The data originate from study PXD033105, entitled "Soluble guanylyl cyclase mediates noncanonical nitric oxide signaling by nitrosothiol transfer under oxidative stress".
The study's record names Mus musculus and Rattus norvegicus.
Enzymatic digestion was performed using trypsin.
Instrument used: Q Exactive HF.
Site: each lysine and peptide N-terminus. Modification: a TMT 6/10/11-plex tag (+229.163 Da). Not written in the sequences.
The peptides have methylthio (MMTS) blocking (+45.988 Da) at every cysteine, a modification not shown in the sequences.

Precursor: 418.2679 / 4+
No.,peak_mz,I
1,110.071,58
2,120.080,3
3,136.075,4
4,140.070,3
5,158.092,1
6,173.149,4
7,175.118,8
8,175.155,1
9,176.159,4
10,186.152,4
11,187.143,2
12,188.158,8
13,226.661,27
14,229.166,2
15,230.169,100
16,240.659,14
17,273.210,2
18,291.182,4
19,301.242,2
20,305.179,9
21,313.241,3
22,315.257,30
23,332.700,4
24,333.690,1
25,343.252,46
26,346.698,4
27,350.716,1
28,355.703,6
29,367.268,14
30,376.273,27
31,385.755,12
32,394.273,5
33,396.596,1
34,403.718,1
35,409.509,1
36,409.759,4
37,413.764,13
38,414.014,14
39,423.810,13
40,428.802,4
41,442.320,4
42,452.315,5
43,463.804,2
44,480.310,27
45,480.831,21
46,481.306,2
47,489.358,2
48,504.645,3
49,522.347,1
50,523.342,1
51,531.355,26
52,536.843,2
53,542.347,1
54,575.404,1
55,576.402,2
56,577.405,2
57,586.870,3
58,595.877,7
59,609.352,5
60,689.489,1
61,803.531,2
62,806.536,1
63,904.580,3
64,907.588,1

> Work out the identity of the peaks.
110.07 immonium H | 230.17 cleaved tag | 240.66 b2++ | 305.18 b3++ | 315.26 a1 | 343.25 b1 | 346.70 b4-H2O++ | 355.70 b4++ | 367.27 y2++ | 376.27 y1 | 403.72 b5-H2O++ | 413.76 prec-H2O++++ | 414.01 prec-NH3++++ | 423.81 y3++ | 452.32 a2 | 480.31 b2 | 480.83 y4++ | 522.35 y5-H2O++ | 531.36 y5++ | 586.87 y6-H2O++ | 595.88 y6++ | 609.35 b3

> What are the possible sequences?
  IHETNLKK	0.99

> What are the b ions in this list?
b1, b2, b3 and b4.